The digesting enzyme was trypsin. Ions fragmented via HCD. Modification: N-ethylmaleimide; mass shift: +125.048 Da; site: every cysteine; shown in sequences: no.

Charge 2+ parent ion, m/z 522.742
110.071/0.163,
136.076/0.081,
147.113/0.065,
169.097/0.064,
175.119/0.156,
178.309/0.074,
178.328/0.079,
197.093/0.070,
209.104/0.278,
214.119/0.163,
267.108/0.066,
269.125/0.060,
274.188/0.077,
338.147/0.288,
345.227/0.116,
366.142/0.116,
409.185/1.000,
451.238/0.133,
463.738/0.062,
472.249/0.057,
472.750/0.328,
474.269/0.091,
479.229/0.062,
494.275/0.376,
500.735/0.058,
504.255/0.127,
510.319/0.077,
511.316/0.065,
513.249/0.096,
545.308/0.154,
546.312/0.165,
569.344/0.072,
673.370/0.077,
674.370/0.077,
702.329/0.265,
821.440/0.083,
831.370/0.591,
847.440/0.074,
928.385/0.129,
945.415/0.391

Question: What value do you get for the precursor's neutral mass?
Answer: The neutral mass is 1043.469 Da, from (m/z − 1.00728) × 2.

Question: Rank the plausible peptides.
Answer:
1. VNECEAVR (prob. 99%)

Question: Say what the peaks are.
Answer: 831.370 is y6, 945.415 is y7, 702.329 is y5, 214.119 is b2, 175.119 is y1, 928.385 is y7-17, 345.227 is y3, 474.269 is y4, 274.188 is y2, 197.093 is b2-17

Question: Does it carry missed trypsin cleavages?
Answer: Missed cleavages: none.

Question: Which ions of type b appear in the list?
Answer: b2.

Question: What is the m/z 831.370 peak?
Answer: Peak at m/z 831.370, assigned y6: the last 6 residues (ECEAVR), charge 1+.